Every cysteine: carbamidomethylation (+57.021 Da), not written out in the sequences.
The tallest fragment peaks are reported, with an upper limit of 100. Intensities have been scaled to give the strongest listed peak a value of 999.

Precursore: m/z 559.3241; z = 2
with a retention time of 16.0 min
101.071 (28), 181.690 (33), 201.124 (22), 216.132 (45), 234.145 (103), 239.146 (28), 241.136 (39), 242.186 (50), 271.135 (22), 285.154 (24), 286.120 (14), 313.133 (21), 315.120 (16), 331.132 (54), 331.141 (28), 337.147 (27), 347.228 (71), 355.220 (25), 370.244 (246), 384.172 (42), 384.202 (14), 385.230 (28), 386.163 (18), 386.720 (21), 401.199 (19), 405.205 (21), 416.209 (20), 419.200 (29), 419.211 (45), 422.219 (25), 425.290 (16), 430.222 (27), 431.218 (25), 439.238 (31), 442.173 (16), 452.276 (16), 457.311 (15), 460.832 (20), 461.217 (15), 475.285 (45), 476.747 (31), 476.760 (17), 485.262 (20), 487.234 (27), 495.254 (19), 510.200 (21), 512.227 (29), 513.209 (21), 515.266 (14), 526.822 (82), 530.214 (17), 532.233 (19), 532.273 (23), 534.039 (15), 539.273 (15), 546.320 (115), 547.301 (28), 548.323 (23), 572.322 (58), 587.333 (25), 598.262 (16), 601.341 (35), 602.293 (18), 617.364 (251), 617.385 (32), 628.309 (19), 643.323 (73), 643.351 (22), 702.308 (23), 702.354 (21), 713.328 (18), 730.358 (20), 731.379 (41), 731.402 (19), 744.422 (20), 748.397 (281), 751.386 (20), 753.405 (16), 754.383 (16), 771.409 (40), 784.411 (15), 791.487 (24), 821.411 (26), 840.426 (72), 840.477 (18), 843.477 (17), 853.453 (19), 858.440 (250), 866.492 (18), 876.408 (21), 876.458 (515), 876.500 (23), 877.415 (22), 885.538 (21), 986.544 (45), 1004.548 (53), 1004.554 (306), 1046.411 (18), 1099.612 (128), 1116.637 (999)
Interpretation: LKQMAAQLSK (99%)
Chemical formula: C48H88N14O14S
Calculated mass: 1116.6325 Da
Matched intensity: 47%
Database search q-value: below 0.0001
Neutral mass: 1116.634 Da
Residues the ladder does not order: S9-K10
Fragment matches: y2 +SK (234.15), y3 +L (347.23), y4 +Q (475.29), y5 +A (546.32), y6 +A (617.36), y7 +M (748.40), y8 +Q (876.46), y9 +K (1004.55), b2 +LK (242.19), b3 +Q (370.24), b5 +MA (572.32), b6 +A (643.35), b7 +Q (771.41), y2-H2O (216.13), y7-NH3 (731.38), y8-H2O (858.44), y8-NH3(2+) (430.22), y9-H2O (986.54), b7-H2O (753.41), b7-NH3 (754.38), b8-H2O (866.49), LS internal (201.12), QMA internal (331.14), immonium Q (101.07)

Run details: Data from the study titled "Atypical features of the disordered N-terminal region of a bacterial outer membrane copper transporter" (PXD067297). Species sampled: Caulobacter vibrioides NA1000. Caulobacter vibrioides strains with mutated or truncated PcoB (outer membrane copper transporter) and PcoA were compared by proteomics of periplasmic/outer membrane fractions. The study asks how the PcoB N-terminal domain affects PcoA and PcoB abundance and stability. Recorded for this sample: strain: NA1000; medium: PYE. Digest: trypsin. Tandem mass spectra were obtained on timsTOF Pro.